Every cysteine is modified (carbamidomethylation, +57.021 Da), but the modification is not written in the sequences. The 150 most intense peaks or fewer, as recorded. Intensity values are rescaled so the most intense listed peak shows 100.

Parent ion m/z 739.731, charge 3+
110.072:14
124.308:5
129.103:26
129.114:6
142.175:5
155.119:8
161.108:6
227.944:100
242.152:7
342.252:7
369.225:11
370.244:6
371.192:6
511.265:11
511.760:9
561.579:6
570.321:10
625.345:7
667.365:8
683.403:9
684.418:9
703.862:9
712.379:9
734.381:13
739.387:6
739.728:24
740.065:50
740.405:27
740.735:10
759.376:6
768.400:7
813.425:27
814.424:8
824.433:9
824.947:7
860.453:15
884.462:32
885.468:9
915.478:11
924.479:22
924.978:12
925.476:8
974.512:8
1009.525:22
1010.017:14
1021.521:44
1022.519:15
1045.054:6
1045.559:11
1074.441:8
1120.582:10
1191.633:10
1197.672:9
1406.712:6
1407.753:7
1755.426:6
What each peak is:
* 110.072 = imm H
* 129.114 = imm R
* 242.152 = internal LQ
* 342.252 = a4
* 369.225 = y3
* 370.244 = b4
* 371.192 = internal AAVE
* 511.265 = y9(2+)
* 570.321 = b6
* 625.345 = y5
* 667.365 = b13(2+)
* 683.403 = b7
* 703.862 = y13(2+)
* 712.379 = y6
* 739.728 = parent(3+)
* 740.065 = parent(3+) iso1
* 740.405 = parent(3+) iso2
* 740.735 = parent(3+) iso3
* 759.376 = y14-17(2+)
* 813.425 = y7
* 814.424 = y7 iso1
* 824.433 = y15(2+)
* 884.462 = y8
* 885.468 = y8 iso1
* 915.478 = y17-18(2+)
* 924.479 = y17(2+)
* 924.978 = y17(2+) iso1
* 925.476 = y17(2+) iso2
* 1009.525 = y19(2+)
* 1021.521 = y9
* 1022.519 = y9 iso1
* 1045.054 = y20(2+)
* 1045.559 = y20(2+) iso1
* 1120.582 = y10
* 1191.633 = y11
* 1406.712 = y13
Match: KAAVEALQSQAVHATSQQPPR
P(correct): 99%
Modifications: none
Formula: C94H157N31O31
Intensity explained: 65%
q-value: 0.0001
Organism: Heterocephalus glaber
Residues the ladder does not order: A3-V4, E5-A6, S9-Q10, P19-R21

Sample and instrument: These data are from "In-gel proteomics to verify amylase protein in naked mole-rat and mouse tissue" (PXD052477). The study's record names Mus musculus and Heterocephalus glaber. Experimental condition: extract: in-gel tryptic digest. The proteins were cleaved with trypsin. Instrument and fragmentation method: Orbitrap Exploris 480, HCD.